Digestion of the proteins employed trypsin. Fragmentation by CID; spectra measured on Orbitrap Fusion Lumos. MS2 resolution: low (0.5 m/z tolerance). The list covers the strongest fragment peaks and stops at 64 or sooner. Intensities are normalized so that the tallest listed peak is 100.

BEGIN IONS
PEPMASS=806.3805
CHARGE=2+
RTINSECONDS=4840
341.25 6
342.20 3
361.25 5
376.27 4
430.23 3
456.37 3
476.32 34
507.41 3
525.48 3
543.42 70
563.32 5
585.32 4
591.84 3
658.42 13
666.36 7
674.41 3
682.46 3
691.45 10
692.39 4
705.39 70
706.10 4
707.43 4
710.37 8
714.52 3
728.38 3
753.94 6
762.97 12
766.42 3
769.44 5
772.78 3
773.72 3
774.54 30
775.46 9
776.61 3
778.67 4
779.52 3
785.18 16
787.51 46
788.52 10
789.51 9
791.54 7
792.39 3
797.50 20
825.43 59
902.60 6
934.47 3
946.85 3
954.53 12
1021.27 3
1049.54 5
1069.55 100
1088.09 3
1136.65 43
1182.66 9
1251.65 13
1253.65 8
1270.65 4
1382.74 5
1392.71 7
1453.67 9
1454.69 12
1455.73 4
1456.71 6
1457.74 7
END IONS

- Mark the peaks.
  y4: 430.23
y5: 543.42
y6: 658.42
y7: 787.51
y8: 902.60
y9: 1049.54
y10: 1136.65
y11: 1251.65
b1: 361.25
b2: 476.32
b3: 563.32
b4: 710.37
b5: 825.43
b6: 954.53
b7: 1069.55
b8: 1182.66
b9: 1253.65
b10 2+: 705.39
y3-H2O: 341.25
y7-H2O: 769.44
b10-NH3: 1392.71
a4: 682.46
y7 isotope: 788.52

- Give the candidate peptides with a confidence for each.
  (+229.16)-MDSFDEDLARPS
Confidence: 0.99

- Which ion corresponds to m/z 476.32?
  Identity of m/z 476.32: b2 - the first 2 residues (MD), charge 1+.

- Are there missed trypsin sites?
  No, none.

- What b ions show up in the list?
  b1, b2, b3, b4, b5, b6, b7, b8, b9 and b10.